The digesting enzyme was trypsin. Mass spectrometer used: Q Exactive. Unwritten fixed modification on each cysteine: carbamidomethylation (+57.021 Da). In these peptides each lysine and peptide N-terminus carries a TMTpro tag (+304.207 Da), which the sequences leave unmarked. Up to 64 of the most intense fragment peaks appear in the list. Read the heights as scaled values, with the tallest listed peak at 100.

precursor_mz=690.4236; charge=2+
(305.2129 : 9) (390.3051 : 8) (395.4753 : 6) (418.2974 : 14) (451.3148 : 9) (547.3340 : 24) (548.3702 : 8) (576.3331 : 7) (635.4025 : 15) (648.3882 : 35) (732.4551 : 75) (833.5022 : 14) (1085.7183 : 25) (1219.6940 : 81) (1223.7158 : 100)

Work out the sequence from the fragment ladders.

From precursor m/z 690.4236 and charge 2+, the neutral mass comes to 1378.833 Da.

y series, read from the C-terminus, beginning at water plus a proton (19.018):
y1 451.3148: +432.2970 = K(+304.21)
y3 635.4025: +184.0877 = a gap that may be P + S (this step gives no order)
y4 732.4551: +97.0526 = P
y5 833.5022: +101.0471 = T
The gap from the last y ion to the whole peptide (MH+) is 546.34, which corresponds to a gap that may be E + L/I, after taking off the terminal +304.21 (this step gives no order)

b ions, from the N-terminus, starting at a proton (1.007):
b1 418.2974: +417.2901 = L/I with the terminal +304.21
b2 547.3340: +129.0366 = E
b3 648.3882: +101.0542 = T

These singly charged ions give only part of the sequence: LETP<gap 184.0877>K. Read L as L or I.

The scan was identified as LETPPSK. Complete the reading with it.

Gap 184.0877 -> PS (184.085)
Calculated mass 1378.832 Da; observed 1378.833 Da.

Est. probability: 0.99
Assignments: 305.21 whole tag, 390.31 a1, 418.30 b1, 451.31 y1, 547.33 b2, 635.40 y3, 648.39 b3, 732.46 y4, 833.50 y5